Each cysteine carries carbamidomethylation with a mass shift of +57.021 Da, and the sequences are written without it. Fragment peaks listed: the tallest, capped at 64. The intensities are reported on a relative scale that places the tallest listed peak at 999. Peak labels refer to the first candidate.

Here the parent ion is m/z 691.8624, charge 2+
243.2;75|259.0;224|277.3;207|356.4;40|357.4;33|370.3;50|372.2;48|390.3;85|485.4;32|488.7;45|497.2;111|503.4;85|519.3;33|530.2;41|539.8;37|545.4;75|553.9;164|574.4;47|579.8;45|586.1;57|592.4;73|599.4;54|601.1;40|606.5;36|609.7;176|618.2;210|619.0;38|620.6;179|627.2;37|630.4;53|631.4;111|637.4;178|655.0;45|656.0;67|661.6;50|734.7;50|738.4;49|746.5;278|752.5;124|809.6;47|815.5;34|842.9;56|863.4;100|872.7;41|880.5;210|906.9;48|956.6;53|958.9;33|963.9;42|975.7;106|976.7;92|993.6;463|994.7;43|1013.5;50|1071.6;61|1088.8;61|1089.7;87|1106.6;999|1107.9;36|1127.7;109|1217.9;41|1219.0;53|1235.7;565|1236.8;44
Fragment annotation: y2 at 277.3, b4 at 370.3, y3-H2O at 372.2, y3 at 390.3, y4-H2O at 485.4, y4 at 503.4, y5 at 631.4, b7 at 637.4, y6 at 746.5, b8 at 752.5, b9-NH3 at 863.4, b9 at 880.5, y8 at 956.6, b10-H2O at 975.7, b10 at 993.6, b10 isotope at 994.7, b11-H2O at 1088.8, b11-NH3 at 1089.7, b11 at 1106.6, y10 at 1127.7, b12 at 1235.7, b12 isotope at 1236.8
Best match: IAANGPIDQLLEE - secure, 99%
Modified residues: none
Formula: C60H99N15O22
Theoretical neutral mass: 1381.7089 Da
Precursor error: +1.0 ppm
Explained intensity: 59%
Cleavages seen: 9 of 12
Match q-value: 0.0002
Protein match: GDT1-like protein C17G8.08c (SPAC17G8.08c, Q10320)
Species: Schizosaccharomyces pombe
Neutral mass: 1381.710 Da

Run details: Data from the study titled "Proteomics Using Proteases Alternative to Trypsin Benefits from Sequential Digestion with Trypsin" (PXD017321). The sample is from Schizosaccharomyces pombe OY26. Recorded for this sample: strain: oy26; material: whole cell lysate; extract: in-gel digest with GluC. Digestion of the proteins employed Glu-C. How were the spectra acquired? On LTQ Orbitrap Elite, using CID. The fragment scans are low resolution (about ±0.5 m/z).